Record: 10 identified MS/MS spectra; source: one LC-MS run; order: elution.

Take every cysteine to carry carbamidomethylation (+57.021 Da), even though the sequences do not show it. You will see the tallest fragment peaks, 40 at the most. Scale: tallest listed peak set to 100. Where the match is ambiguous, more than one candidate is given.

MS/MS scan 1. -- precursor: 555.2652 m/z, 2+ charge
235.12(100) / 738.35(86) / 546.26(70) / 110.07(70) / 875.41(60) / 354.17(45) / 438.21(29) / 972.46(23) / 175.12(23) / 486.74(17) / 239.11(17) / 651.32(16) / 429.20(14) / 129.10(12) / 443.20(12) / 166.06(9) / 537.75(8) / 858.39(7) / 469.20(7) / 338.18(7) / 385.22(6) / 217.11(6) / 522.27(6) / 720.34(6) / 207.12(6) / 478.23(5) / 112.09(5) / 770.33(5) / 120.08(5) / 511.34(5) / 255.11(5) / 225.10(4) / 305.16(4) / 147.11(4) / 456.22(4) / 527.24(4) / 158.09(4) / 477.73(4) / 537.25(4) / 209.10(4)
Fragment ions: y1 = 175.12 | y6 = 651.32 | y7 = 738.35 | y8 = 875.41 | y8++ = 438.21 | y9 = 972.46 | y9++ = 486.74 | b2 = 235.12 | y1-NH3 = 158.09 | y2-NH3 = 305.16 | y7-H2O = 720.34 | y8-NH3 = 858.39 | y8-H2O++ = 429.20 | y9-H2O++ = 477.73 | b2-H2O = 217.11 | b3-H2O = 354.17 | b8-H2O = 770.33 | a2 = 207.12 | parent-H2O++ = 546.26 | HS internal = 225.10 | Imm-H = 110.07 | Imm-R-NH3 = 112.09 | Imm-F = 120.08
First choice: HPHSGSNAFR (prob. 99%)
Molecular formula: C47H68N18O14; Monoisotopic mass: 1108.5162 Da; Intensity explained: 84%; Backbone bonds with an ion: 5 of 9; Order taken from the database: G5-F9

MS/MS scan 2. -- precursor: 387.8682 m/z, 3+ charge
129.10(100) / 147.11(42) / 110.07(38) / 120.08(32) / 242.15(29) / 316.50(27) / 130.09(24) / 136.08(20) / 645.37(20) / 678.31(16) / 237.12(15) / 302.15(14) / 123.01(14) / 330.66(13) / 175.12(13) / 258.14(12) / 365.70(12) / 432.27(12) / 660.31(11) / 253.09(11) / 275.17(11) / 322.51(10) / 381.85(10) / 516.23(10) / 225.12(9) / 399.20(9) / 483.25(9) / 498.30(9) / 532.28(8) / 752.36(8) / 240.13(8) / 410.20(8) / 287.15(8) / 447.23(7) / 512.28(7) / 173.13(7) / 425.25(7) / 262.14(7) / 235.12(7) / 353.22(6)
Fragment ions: y1 = 147.11 | y2 = 262.14 | y3 = 399.20 | y4 = 512.28 | y1-H2O = 129.10 | y1-NH3 = 130.09 | y6-NH3 = 752.36 | Imm-H = 110.07 | Imm-Y = 136.08
First choice: KTYQELHDK (prob. 99%)
Molecular formula: C51H80N14O17; Monoisotopic mass: 1160.5826 Da; Intensity explained: 40%; Backbone bonds with an ion: 4 of 8; Order taken from the database: K1-E5

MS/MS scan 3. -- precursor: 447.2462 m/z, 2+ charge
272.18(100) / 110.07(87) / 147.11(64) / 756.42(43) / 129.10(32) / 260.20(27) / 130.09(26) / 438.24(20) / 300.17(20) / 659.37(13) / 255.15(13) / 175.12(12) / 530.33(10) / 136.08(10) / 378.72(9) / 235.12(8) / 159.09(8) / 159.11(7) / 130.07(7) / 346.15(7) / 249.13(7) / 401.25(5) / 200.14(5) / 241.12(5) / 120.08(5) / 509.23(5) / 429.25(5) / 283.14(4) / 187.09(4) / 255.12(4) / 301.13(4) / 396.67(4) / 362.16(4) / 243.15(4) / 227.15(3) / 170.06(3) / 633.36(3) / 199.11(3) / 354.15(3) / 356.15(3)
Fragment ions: y1 = 175.12 | y4 = 530.33 | y5 = 659.37 | y6 = 756.42 | y6++ = 378.72 | b2 = 235.12 | b3-H2O = 346.15 | parent-H2O++ = 438.24 | PEE internal = 356.15 | Imm-H = 110.07
First choice: HPEELLR (prob. 98%)
Molecular formula: C39H64N12O12; Monoisotopic mass: 892.4767 Da; Intensity explained: 35%; Backbone bonds with an ion: 4 of 6; Order taken from the database: E4-L6

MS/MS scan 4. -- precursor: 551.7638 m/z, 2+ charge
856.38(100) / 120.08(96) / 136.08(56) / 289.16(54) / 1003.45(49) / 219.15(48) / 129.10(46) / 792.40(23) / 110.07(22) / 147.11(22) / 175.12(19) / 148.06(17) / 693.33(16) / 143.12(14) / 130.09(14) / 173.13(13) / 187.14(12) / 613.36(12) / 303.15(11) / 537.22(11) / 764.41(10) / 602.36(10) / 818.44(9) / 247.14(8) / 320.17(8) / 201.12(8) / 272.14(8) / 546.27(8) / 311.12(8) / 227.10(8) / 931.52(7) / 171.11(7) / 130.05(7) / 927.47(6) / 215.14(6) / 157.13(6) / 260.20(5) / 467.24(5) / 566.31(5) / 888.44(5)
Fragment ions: y1 = 148.06 | y2 = 311.12 | y4 = 537.22 | y5 = 693.33 | y6 = 856.38 | y7 = 1003.45 | b2 = 247.14 | b4 = 566.31 | b6 = 792.40 | y1-H2O = 130.05 | a2 = 219.15 | a6 = 764.41 | PE internal = 227.10 | YR internal = 320.17 | FYR internal = 467.24 | YRPE internal = 546.27 | Imm-F = 120.08 | Imm-Y = 136.08
First choice: VFYRPEYE (prob. 99%)
Molecular formula: C53H71N11O15; Monoisotopic mass: 1101.5131 Da; Intensity explained: 60%; Backbone bonds with an ion: 6 of 7; Order taken from the database: P5-E6

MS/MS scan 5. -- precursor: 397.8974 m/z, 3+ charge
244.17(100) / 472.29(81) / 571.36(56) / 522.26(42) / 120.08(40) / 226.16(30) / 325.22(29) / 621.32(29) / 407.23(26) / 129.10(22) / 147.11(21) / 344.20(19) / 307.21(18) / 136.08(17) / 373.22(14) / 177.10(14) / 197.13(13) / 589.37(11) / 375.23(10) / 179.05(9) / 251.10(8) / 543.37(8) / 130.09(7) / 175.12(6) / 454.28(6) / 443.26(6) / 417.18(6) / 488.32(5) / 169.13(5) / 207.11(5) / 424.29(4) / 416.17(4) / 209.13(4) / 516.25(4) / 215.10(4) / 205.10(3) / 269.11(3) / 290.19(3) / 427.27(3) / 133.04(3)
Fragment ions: y1 = 147.11 | y2 = 244.17 | y3 = 407.23 | y4 = 522.26 | y5 = 621.32 | b2 = 226.16 | b3 = 325.22 | b4 = 472.29 | b5 = 571.36 | y1-H2O = 129.10 | y1-NH3 = 130.09 | b2-NH3 = 209.13 | b3-H2O = 307.21 | b4-H2O = 454.28 | a5 = 543.37 | PV-CO internal = 169.13 | PV internal = 197.13 | VD internal = 215.10 | PVF internal = 344.20 | PVFV internal = 443.26 | Imm-F = 120.08 | Imm-Y = 136.08
First choice: KPVFVVDYPK (prob. 99%)
Molecular formula: C59H90N12O14; Monoisotopic mass: 1190.6699 Da; Intensity explained: 83%; Backbone bonds with an ion: 8 of 9; Order taken from the database: K1-P2

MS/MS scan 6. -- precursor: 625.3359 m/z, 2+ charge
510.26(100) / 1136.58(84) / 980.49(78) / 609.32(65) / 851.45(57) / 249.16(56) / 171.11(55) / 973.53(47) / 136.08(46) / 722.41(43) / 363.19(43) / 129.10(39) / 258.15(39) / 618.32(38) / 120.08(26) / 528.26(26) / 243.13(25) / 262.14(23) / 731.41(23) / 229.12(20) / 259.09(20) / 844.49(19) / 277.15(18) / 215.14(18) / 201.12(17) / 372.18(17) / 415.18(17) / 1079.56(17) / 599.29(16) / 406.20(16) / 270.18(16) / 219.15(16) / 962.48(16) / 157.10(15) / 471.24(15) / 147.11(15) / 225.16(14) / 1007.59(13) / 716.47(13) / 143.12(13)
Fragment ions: y1 = 147.11 | y2 = 262.14 | y3 = 363.19 | y4 = 510.26 | y5 = 609.32 | y6 = 722.41 | y7 = 851.45 | y8 = 980.49 | y9 = 1079.56 | y10 = 1136.58 | b2 = 171.11 | b3 = 270.18 | b5 = 528.26 | y1-H2O = 129.10 | y8-H2O = 962.48 | a2 = 143.12 | GV internal = 157.10 | VE-CO internal = 201.12 | EI-CO internal = 215.14 | VE internal = 229.12 | EI internal = 243.13 | EE internal = 259.09 | EEI internal = 372.18 | GVEE internal = 415.18 | VEEI internal = 471.24 | Imm-F = 120.08
First choice: IGVEEIVFTDK (prob. 99%)
Molecular formula: C57H92N12O19; Monoisotopic mass: 1248.6602 Da; Intensity explained: 70%; Backbone bonds with an ion: 10 of 10; Order taken from the database: none

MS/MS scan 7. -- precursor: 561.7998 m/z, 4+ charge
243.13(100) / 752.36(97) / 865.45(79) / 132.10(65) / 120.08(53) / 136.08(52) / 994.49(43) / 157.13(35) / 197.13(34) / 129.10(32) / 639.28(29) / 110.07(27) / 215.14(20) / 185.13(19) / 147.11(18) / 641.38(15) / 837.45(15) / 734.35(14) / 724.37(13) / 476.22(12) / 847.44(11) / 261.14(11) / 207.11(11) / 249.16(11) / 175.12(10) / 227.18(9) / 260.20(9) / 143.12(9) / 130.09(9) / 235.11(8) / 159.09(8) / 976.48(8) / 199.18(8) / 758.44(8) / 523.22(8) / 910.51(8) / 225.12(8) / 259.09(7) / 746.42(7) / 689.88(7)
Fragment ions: y1 = 147.11 | y2 = 260.20 | y5 = 641.38 | y12++ = 689.88 | y13++ = 746.42 | b2 = 185.13 | y1-H2O = 129.10 | y1-NH3 = 130.09 | a2 = 157.13 | Imm-H = 110.07 | Imm-F = 120.08 | Imm-Y = 136.08
First choice: ALEEFYIEGVHTTIPFHLK (prob. 90%)
Molecular formula: C107H158N24O29; Monoisotopic mass: 2243.1627 Da; Intensity explained: 30%; Backbone bonds with an ion: 6 of 18; Order taken from the database: A1-L2, E3-Y6, E8-I14, P15-H17

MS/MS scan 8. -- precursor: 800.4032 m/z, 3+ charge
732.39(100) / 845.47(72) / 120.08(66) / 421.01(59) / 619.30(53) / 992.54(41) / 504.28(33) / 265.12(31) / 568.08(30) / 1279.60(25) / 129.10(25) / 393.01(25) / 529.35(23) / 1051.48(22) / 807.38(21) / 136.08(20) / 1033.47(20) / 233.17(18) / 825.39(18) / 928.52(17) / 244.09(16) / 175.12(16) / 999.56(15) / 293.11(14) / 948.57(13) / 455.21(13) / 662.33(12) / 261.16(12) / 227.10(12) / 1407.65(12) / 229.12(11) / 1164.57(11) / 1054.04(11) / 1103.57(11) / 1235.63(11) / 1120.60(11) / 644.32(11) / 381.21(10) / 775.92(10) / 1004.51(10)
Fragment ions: y1 = 175.12 | y4 = 504.28 | y5 = 619.30 | y6 = 732.39 | y7 = 845.47 | y8 = 992.54 | y9 = 1120.60 | y10 = 1235.63 | y16++ = 1004.51 | y17++ = 1054.04 | b2 = 293.11 | b5 = 662.33 | b6 = 825.39 | b8 = 1051.48 | b9 = 1164.57 | b10 = 1279.60 | b11 = 1407.65 | y9-NH3 = 1103.57 | b5-H2O = 644.32 | b6-H2O = 807.38 | b8-H2O = 1033.47 | a2 = 265.12 | PE internal = 227.10 | LD internal = 229.12 | FI-CO internal = 233.17 | DQ internal = 244.09 | FI internal = 261.16 | PELD internal = 455.21 | Imm-F = 120.08 | Imm-Y = 136.08
First choice: EYVNRYPELDQFIIDELSR (prob. 99%)
Molecular formula: C108H163N27O35; Monoisotopic mass: 2398.1805 Da; Intensity explained: 76%; Backbone bonds with an ion: 13 of 18; Order taken from the database: E1-Y2, N4-R5, P7-E8, E16-S18

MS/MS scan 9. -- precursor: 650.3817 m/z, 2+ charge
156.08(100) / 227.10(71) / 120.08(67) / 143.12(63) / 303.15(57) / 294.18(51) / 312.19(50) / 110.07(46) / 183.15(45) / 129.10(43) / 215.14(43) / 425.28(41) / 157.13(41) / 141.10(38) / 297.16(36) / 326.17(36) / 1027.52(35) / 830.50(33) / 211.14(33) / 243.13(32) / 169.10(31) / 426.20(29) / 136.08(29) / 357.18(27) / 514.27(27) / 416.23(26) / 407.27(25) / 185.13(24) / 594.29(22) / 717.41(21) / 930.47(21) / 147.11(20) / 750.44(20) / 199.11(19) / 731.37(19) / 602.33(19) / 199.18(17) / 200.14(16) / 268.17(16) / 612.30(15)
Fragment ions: y1 = 147.11 | y6 = 717.41 | y7 = 830.50 | b2 = 243.13 | b3 = 357.18 | y1-H2O = 129.10 | a2 = 215.14
First choice: LENILEQLISK (prob. 90%)
Molecular formula: C58H102N14O19; Monoisotopic mass: 1298.7446 Da; Intensity explained: 16%; Backbone bonds with an ion: 5 of 10; Order taken from the database: L1-E2, E6-S10

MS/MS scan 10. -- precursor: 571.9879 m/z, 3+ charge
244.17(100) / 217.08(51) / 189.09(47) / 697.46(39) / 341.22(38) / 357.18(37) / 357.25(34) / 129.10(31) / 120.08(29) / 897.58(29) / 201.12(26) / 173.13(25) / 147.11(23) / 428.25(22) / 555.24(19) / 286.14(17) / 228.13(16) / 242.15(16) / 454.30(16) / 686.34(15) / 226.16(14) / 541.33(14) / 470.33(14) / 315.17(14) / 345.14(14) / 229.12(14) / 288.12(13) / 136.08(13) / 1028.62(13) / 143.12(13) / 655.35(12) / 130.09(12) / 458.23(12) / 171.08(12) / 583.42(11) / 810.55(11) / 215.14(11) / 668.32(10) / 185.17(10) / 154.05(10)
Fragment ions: y1 = 147.11 | y2 = 244.17 | y3 = 357.25 | y4 = 470.33 | y5 = 583.42 | y6 = 697.46 | y7 = 810.55 | y8 = 897.58 | y9 = 1028.62 | b2 = 217.08 | b3 = 288.12 | b4 = 345.14 | b5 = 458.23 | b7 = 686.34 | y1-H2O = 129.10 | y1-NH3 = 130.09 | y2-H2O = 226.16 | b6-H2O = 555.24 | b7-H2O = 668.32 | a2 = 189.09 | SI-CO internal = 173.13 | SI internal = 201.12 | IN internal = 228.13 | ID internal = 229.12 | AGI internal = 242.15 | GID internal = 286.14 | SIN internal = 315.17 | INL internal = 341.22 | AGID internal = 357.18 | SINL internal = 428.25 | INLL internal = 454.30
First choice: SEAGIDIMSINLLLPK (prob. 99%)
Molecular formula: C76H132N18O24S; Monoisotopic mass: 1712.9383 Da; Intensity explained: 86%; Backbone bonds with an ion: 13 of 15; Order taken from the database: S1-E2, D6-I7

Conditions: The protein sample was treated with trypsin for digestion. Instrument = Orbitrap Exploris 480; fragmentation = HCD.